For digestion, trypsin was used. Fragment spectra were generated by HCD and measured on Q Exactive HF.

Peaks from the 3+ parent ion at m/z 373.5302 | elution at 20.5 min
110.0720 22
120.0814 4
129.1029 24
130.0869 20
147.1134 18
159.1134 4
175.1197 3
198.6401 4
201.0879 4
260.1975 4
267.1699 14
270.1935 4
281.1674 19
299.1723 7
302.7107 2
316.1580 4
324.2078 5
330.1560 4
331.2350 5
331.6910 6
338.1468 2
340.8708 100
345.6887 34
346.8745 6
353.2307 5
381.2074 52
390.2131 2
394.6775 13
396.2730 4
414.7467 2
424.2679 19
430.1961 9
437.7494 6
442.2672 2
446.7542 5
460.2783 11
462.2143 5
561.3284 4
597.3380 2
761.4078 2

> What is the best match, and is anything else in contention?
RIT(ph)AHEALK
P(correct): 99%

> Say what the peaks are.
147.1134 y1
260.1975 y2
331.2350 y3
460.2783 y4
597.3380 y5
299.1723 y5^2+
270.1935 b2
330.1560 b5^2+
394.6775 b6^2+
430.1961 b7^2+
129.1029 y1-H2O
130.0869 y1-NH3
442.2672 y4-H2O
353.2307 b3-H3PO4
424.2679 b4-H3PO4
561.3284 b5-H3PO4
281.1674 b5-H3PO4^2+
345.6887 b6-H3PO4^2+
761.4078 b7-H3PO4
381.2074 b7-H3PO4^2+
437.7494 b8-H3PO4^2+
340.8708 parent-H3PO4^3+
201.0879 int(EA)
338.1468 int(AHE)
110.0720 imm(H)

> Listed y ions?
y1, y2, y3, y4 and y5.

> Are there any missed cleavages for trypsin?
Count: 1. Location: after R1.

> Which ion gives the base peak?
m/z 340.8708 is labelled parent-H3PO4^3+, which refers to the whole peptide after loss of phosphoric acid.

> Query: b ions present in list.
b2, b5, b6 and b7.